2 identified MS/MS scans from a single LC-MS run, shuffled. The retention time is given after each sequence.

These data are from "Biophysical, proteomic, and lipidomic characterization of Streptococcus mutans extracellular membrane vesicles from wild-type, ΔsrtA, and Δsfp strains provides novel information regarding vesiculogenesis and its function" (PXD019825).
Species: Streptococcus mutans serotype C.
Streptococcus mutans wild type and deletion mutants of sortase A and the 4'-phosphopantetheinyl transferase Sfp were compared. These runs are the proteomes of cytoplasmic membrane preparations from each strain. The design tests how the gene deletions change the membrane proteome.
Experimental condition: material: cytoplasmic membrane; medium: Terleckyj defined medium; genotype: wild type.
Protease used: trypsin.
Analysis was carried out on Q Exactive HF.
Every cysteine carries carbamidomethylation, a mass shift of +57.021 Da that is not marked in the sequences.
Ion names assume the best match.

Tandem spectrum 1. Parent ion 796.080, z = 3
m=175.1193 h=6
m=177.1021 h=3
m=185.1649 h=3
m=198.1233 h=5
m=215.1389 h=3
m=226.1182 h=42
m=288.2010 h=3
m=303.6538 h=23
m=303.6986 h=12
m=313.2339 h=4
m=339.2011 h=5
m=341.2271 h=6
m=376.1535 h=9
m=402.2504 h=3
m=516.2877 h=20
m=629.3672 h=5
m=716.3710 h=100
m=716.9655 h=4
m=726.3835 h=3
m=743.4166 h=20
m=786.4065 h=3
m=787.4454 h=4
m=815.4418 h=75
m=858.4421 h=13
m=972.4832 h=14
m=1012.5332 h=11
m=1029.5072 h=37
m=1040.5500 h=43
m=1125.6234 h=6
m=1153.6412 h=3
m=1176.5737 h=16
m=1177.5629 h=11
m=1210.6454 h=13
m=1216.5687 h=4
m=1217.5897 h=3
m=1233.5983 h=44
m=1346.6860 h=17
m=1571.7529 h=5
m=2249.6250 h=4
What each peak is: y1 +R (175.1193), y2 +L (288.2010), y3 +N (402.2504), y4 +N (516.2877), y5 +I (629.3672), y6 +N (743.4166), y7 +D (858.4421), y8 +N (972.4832), y9 +G (1029.5072), y10 +F (1176.5737), y11 +G (1233.5983), y12 +I (1346.6860), y14++ +PQ (786.4065), b3 +RAI (341.2271), b6 +PYD (716.3710), b7 +V (815.4418), b9 +PQ (1040.5500), b10 +I (1153.6412), b11 +G (1210.6454), y6-NH3 (726.3835), y11-NH3 (1216.5687), a3 (313.2339), a7 (787.4454), PQ-CO internal (198.1233), PQ internal (226.1182), PQI internal (339.2011)
Leading candidate: RAIPYDVPQIGFGNDNINNLR, 99%
Retention time: 84.8 min

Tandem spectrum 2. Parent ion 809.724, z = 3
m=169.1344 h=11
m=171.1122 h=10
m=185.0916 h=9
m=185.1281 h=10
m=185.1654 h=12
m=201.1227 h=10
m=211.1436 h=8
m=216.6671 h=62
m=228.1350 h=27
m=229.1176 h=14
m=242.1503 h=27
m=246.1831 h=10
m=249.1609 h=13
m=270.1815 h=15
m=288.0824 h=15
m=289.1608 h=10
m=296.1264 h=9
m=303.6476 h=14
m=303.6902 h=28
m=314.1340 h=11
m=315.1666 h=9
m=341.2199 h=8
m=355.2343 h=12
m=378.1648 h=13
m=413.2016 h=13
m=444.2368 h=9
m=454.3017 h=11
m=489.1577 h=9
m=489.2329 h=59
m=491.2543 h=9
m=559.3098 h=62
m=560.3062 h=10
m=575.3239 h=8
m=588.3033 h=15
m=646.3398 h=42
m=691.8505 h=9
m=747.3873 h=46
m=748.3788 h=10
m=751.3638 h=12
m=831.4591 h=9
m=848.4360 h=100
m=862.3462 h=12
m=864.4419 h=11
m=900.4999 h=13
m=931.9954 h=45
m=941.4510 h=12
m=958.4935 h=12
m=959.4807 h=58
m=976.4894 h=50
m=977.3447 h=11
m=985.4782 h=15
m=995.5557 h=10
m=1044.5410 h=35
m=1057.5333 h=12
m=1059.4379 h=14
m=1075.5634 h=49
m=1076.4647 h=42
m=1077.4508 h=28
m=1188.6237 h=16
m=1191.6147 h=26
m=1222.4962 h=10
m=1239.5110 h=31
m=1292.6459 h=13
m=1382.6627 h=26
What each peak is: y2 +VK (246.1831), y5 +PSE (559.3098), y6 +S (646.3398), y7 +T (747.3873), y8 +T (848.4360), y9 +Q (976.4894), y10 +V (1075.5634), y11 +I (1188.6237), b3 +DGD (288.0824), b5 +SN (489.1577), b8 +PLY (862.3462), b10 +DV (1076.4647), b11 +Y (1239.5110), y4-H2O (444.2368), y6-NH3++ (315.1666), y9-H2O (958.4935), y9-NH3 (959.4807), y10-H2O (1057.5333), b10-NH3 (1059.4379), b11-NH3 (1222.4962), SP internal (185.0916), EV-CO internal (201.1227), PL internal (211.1436), VQ internal (228.1350), EV internal (229.1176), PSE-H2O internal (296.1264), PSE internal (314.1340), IVQ internal (341.2199), YDV internal (378.1648), PSEV internal (413.2016), PLYD internal (489.2329), PLYDV internal (588.3033), PLYDVY internal (751.3638)
Leading candidate: DGDSNPLYDVYIVQTTSPSEVK, 99%
Retention time: 103.1 min